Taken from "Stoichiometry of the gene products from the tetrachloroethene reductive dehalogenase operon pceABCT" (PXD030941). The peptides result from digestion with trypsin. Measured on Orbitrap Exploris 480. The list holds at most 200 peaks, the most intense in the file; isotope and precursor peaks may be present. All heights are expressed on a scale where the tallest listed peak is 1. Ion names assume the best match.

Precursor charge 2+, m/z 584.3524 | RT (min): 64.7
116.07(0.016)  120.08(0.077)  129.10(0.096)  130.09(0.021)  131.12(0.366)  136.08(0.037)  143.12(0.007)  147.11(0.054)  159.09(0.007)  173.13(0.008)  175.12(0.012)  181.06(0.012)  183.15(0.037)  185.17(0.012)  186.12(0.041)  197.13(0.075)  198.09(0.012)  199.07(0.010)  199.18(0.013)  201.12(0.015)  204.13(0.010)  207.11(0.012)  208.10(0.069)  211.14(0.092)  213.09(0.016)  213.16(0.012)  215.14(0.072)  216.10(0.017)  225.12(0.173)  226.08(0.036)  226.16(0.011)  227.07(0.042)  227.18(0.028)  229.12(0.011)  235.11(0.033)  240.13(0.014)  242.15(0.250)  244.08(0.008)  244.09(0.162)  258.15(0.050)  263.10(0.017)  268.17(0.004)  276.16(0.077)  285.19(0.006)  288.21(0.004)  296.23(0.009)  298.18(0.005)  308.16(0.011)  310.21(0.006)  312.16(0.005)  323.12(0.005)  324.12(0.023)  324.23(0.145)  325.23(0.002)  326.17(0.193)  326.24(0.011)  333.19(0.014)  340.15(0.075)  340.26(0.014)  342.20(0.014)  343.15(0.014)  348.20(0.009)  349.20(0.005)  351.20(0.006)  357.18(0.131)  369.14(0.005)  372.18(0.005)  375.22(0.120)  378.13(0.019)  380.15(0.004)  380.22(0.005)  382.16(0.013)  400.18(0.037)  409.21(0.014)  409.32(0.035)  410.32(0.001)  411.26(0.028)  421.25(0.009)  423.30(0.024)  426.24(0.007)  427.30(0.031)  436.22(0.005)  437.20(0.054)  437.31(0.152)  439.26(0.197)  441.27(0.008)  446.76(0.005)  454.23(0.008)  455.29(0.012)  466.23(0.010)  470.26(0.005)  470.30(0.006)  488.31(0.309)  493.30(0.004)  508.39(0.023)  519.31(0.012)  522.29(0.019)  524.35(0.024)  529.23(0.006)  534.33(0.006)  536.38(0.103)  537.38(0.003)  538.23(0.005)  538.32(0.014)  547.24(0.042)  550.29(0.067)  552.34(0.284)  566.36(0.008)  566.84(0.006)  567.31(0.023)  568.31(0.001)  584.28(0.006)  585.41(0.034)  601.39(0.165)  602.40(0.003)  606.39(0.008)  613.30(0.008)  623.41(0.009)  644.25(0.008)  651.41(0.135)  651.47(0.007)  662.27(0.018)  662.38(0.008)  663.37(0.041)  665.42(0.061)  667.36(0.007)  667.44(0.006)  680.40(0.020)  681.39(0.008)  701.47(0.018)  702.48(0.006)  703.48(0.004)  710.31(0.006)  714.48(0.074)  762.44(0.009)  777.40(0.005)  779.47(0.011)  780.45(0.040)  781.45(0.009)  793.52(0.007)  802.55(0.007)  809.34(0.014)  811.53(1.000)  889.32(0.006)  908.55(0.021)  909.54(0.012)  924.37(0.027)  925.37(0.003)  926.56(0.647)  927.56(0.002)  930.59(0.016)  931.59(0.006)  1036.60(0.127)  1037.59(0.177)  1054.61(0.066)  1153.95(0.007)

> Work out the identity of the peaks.
y1 +K (147.11), y2 +E (276.16), y3 +V (375.22), y4 +L (488.31), y5 +I (601.39), y6 +L (714.48), y7 +P (811.53), y8 +D (926.56), y9 +Q (1054.61), b2 +LQ (242.15), b3 +D (357.18), b4 +P (454.23), b5 +L (567.31), b6 +I (680.40), y1-H2O (129.10), y1-NH3 (130.09), y2-H2O (258.15), y4-H2O (470.30), y7-H2O (793.52), y8-H2O (908.55), y8-NH3 (909.54), y9-H2O (1036.60), y9-NH3 (1037.59), b2-NH3 (225.12), b3-NH3 (340.15), b4-H2O (436.22), b4-NH3 (437.20), b5-NH3 (550.29), b6-H2O (662.38), b6-NH3 (663.37), internal PL-CO (183.15), internal LV-CO (185.17), internal LI-CO (199.18), internal VE-CO (201.12), internal PL (211.14), internal DP (213.09), internal LV (213.16), internal QD-CO (216.10), internal LI (227.18), internal VE (229.12), internal QD (244.09), internal PLI (324.23), internal DPL (326.17), internal ILV (326.24), internal LIL (340.26), internal LVE (342.20), internal PLIL (437.31), internal DPLI (439.26), internal ILVE (455.29), internal PLILV (536.38), internal PLILVE (665.42), internal PLI iso1 (325.23), internal PLILV iso1 (537.38), b5 iso1 (568.31), y5 iso1 (602.40), y8 iso1 (927.56)

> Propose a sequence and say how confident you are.
LQDPLILVEK
Estimated probability: 99%

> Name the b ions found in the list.
b2, b3, b4, b5 and b6.

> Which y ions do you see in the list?
y1, y2, y3, y4, y5, y6, y7, y8 and y9.